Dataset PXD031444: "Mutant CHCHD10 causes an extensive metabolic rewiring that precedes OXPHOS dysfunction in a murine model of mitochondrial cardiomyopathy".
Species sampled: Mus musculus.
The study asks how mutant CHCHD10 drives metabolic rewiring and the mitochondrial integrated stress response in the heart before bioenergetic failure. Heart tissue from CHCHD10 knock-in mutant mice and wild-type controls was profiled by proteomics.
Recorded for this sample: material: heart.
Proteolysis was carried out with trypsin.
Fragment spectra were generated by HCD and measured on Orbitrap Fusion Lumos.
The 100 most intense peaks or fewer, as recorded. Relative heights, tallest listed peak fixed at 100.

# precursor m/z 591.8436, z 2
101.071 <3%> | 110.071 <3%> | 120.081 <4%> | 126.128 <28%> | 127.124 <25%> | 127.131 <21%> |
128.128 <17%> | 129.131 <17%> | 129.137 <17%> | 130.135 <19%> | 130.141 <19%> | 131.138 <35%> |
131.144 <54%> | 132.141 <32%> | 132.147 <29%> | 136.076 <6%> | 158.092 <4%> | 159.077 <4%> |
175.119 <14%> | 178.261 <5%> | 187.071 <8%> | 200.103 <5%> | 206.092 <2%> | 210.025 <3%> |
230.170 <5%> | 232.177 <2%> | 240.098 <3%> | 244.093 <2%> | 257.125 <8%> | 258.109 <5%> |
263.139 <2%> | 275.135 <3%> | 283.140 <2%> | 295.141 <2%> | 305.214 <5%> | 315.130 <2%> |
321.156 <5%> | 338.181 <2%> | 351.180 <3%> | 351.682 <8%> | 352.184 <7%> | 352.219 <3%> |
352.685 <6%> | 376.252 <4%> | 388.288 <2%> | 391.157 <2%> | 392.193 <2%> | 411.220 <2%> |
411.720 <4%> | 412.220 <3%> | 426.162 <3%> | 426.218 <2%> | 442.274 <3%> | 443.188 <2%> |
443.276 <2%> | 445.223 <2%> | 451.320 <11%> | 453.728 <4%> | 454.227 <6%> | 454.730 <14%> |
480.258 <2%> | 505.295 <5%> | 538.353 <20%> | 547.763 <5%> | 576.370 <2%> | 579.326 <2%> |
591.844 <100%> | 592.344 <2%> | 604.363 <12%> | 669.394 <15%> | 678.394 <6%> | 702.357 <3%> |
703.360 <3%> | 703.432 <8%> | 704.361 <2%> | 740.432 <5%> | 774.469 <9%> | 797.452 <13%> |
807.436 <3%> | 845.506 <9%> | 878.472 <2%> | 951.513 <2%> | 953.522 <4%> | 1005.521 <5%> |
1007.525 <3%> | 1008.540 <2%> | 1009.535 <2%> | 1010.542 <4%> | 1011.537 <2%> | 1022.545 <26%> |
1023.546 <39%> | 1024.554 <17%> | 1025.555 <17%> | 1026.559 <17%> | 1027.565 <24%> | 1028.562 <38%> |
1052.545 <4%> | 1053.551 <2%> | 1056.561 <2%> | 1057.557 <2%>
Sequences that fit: {"(tmtpro)-AEVVASRF": "90%"}
Mods: a TMTpro tag on the N-terminus | Monoisotopic mass: 1181.6729 Da | From protein: Exonuclease 1 (Exo1, A0A0A6YVY2) | Location: 141-148 | Species: Mus musculus | Measured neutral mass: 1181.673 Da
Matched peaks: 120.08 immonium F, 126.13 reporter ion, 127.12 reporter ion, 127.13 reporter ion, 128.13 reporter ion, 129.13 reporter ion, 129.14 reporter ion, 130.14 reporter ion, 130.14 reporter ion, 131.14 reporter ion, 131.14 reporter ion, 132.14 reporter ion, 132.15 reporter ion, 305.21 cleaved tag, 376.25 b_1, 392.19 y_3-NH3, 480.26 y_4, 505.30 b_2, 576.37 a_3, 579.33 y_5, 591.84 parent²⁺, 592.34 parent²⁺+i, 604.36 b_3, 678.39 y_6, 703.43 b_4, 774.47 b_5, 807.44 y_7